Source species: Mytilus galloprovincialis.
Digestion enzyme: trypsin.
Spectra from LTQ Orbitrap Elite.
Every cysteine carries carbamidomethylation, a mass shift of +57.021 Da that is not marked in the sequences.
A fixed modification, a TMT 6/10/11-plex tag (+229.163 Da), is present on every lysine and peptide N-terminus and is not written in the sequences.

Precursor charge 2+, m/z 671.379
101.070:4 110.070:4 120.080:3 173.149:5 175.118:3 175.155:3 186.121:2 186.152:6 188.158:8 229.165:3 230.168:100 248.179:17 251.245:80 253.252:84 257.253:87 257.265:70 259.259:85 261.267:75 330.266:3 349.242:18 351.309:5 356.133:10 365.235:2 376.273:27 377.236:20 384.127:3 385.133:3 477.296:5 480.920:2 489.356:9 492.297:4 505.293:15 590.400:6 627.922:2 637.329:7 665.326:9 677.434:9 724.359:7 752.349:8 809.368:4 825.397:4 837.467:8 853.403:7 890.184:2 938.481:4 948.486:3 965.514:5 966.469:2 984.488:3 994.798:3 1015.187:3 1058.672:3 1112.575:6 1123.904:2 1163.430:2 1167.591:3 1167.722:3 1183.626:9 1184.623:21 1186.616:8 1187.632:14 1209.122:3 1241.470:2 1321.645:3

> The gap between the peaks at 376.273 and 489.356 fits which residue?
The interval measures 113.083 and matches leucine or isoleucine (L/I), residue mass 113.084.

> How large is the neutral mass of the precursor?
1340.743 Da [(m/z − 1.00728) × 2].

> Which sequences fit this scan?
FQCSTLK (prob. 0.99)

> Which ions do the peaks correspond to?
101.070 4 imm Q
110.070 4 ?
120.080 3 imm F
173.149 5 ?
175.118 3 ?
175.155 3 ?
186.121 2 ?
186.152 6 ?
188.158 8 ?
229.165 3 ?
230.168 100 whole tag
248.179 17 ?
251.245 80 ?
253.252 84 ?
257.253 87 ?
257.265 70 ?
259.259 85 ?
261.267 75 ?
330.266 3 ?
349.242 18 a1
351.309 5 ?
356.133 10 ?
365.235 2 ?
376.273 27 y1
377.236 20 b1
384.127 3 ?
385.133 3 ?
477.296 5 a2
480.920 2 ?
489.356 9 y2
492.297 4 ?
505.293 15 b2
590.400 6 y3
627.922 2 ?
637.329 7 a3
665.326 9 b3
677.434 9 y4
724.359 7 a4
752.349 8 b4
809.368 4 ?
825.397 4 ?
837.467 8 y5
853.403 7 b5
890.184 2 ?
938.481 4 ?
948.486 3 b6-H2O
965.514 5 y6
966.469 2 b6
984.488 3 ?
994.798 3 ?
1015.187 3 ?
1058.672 3 ?
1112.575 6 ?
1123.904 2 ?
1163.430 2 ?
1167.591 3 ?
1167.722 3 ?
1183.626 9 ?
1184.623 21 ?
1186.616 8 ?
1187.632 14 ?
1209.122 3 ?
1241.470 2 ?
1321.645 3 ?